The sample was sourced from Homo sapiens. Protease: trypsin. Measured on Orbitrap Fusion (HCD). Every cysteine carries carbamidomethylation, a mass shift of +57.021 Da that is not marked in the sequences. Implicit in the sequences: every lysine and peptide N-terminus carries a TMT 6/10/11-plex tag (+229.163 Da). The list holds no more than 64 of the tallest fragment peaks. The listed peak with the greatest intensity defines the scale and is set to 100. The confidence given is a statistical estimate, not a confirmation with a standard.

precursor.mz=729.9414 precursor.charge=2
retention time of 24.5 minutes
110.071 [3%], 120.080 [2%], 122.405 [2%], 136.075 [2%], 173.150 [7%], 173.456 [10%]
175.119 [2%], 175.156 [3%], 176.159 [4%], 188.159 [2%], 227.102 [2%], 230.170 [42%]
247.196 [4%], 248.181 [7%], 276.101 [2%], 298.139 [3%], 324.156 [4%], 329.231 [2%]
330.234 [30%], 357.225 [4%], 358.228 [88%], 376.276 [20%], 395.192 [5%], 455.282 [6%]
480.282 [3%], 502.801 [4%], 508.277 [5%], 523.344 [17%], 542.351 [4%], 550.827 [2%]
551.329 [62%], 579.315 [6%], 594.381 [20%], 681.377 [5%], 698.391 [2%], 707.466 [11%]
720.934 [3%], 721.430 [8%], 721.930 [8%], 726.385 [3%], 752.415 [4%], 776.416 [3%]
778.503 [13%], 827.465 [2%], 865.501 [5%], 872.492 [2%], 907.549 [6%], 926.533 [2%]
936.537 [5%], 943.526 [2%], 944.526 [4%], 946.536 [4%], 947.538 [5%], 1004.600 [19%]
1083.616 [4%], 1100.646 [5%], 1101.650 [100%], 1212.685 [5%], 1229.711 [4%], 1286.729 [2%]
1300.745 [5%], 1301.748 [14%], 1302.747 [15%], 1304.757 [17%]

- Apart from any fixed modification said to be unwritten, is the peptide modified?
  No modifications to list.

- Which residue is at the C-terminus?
  The residue is lysine (K).

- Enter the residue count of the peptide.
  Its length is 9 residues.

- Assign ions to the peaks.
  * 120.08 = imm(F)
* 227.10 = int PE
* 230.17 = tag ion
* 298.14 = int PEA
* 324.16 = int PPE
* 330.23 = a1
* 358.23 = b1
* 376.28 = y1
* 395.19 = int PPEA
* 455.28 = b2
* 502.80 = y7²⁺
* 508.28 = int PPEAL
* 523.34 = y2
* 551.33 = y8²⁺
* 579.32 = int PPEALA
* 594.38 = y3
* 681.38 = b4
* 707.47 = y4
* 720.93 = parent-H2O²⁺
* 721.43 = parent-NH3²⁺
* 721.93 = parent-NH3²⁺ 13C
* 752.42 = b5
* 778.50 = y5
* 865.50 = b6
* 907.55 = y6
* 936.54 = b7
* 1004.60 = y7
* 1101.65 = y8

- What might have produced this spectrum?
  {"QPPEALAFK": "99%"}

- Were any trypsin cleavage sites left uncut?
  Missed sites: 0.

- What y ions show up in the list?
  y1, y2, y3, y4, y5, y6, y7 and y8.

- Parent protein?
  Left-right determination factor 1 (LEFTY1, O75610), residues 299 to 307.

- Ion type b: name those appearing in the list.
  b1, b2, b4, b5, b6 and b7.